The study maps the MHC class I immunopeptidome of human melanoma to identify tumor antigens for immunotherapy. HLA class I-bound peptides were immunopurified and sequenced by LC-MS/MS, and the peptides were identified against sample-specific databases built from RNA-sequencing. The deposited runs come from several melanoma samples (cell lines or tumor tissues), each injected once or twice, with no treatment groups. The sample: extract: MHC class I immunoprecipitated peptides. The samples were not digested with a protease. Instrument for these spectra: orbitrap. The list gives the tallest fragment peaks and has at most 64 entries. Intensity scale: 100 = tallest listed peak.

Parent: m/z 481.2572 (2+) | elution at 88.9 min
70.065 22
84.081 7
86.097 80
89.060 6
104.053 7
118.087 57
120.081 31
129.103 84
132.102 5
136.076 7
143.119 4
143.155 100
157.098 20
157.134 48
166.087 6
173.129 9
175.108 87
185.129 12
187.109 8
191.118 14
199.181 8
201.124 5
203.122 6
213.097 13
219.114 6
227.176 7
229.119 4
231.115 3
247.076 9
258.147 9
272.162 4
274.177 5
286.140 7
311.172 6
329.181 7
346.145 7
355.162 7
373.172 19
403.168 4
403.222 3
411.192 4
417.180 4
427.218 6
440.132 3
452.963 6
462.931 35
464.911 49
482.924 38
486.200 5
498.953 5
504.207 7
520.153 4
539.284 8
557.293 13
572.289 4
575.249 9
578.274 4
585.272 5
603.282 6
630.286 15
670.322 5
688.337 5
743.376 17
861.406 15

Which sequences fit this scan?
ALSGLDMVGV - very high, 99%

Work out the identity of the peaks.
175.108 (y2), 86.097 (imm(L/I)), 118.087 (y1), 157.134 (a2), 157.098 (y2-H2O), 373.172 (int(SGLD)), 557.293 (b6), 185.129 (b2), 258.147 (int(LSG)), 539.284 (b6-H2O), 104.053 (imm(M)), 286.140 (int(GLD)), 346.145 (int(DMV)), 329.181 (b4), 311.172 (b4-H2O), 274.177 (y3), 688.337 (b7), 670.322 (b7-H2O), 272.162 (b3), 417.180 (int(GLDM)), 403.168 (int(DMVG))

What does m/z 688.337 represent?
The peak at m/z 688.337 is the ion b7, which here means the first 7 residues (ALSGLDM), charge 1+.